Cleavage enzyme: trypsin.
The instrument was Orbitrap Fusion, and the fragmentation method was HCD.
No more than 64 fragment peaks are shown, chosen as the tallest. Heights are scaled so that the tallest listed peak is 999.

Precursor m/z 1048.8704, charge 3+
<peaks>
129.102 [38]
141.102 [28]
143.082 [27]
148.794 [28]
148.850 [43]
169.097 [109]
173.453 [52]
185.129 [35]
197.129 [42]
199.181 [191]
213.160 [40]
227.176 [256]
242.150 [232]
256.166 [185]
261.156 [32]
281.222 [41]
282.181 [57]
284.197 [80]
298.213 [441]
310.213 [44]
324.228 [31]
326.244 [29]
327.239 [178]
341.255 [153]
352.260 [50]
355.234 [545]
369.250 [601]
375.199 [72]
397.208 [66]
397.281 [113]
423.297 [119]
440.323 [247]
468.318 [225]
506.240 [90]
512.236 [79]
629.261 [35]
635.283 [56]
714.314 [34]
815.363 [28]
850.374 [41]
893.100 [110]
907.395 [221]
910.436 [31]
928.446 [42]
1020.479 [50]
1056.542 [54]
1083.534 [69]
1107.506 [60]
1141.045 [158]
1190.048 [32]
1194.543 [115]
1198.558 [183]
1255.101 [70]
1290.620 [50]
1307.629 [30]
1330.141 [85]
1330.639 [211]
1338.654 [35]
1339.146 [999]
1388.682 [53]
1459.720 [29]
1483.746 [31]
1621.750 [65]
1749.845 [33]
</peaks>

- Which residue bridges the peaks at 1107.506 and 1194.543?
  The peaks are 87.037 apart, matching serine (S) with residue mass 87.032.

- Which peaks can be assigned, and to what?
  261.156 y2, 375.199 y3, 506.240 y4, 635.283 y5, 850.374 y7, 907.395 y8, 1020.479 y9, 1107.506 y10, 1194.543 y11, 1307.629 y12, 1621.750 y15, 1749.845 y16, 1083.534 y20^2+, 1141.045 y21^2+, 1198.558 y22^2+, 1255.101 y23^2+, 1290.620 y24^2+, 1339.146 y25^2+, 1388.682 y26^2+, 1459.720 y28^2+, 227.176 b2, 298.213 b3, 369.250 b4, 468.318 b5, 129.102 y1-18, 1190.048 y22-17^2+, 1330.141 y25-18^2+, 1330.639 y25-17^2+, 199.181 a2, 341.255 a4, 440.323 a5, 141.102 int(PA-28), 143.082 int(AA), 169.097 int(PA), 185.129 int(LA), 197.129 int(VP), 242.150 int(QI), 256.166 int(LAA), 282.181 int(PAI), 355.234 int(LAAV), 397.208 int(PAIN(+0.98)), 512.236 int(PAIN(+0.98)D)

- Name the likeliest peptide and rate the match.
  LLAAVPAIN(+0.98)DMATIKGEQISSIGSQEMNNK (secure, 99%)

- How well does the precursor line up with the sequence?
  Calculation gives m/z 1048.8687, hence an error of +1.6 ppm.

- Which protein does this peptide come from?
  L-asparagine amidohydrolase (ansA, A0AA86AQI4, Sulfurospirillum multivorans), residues 55 to 84.

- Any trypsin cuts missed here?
  The count is 1, after K15.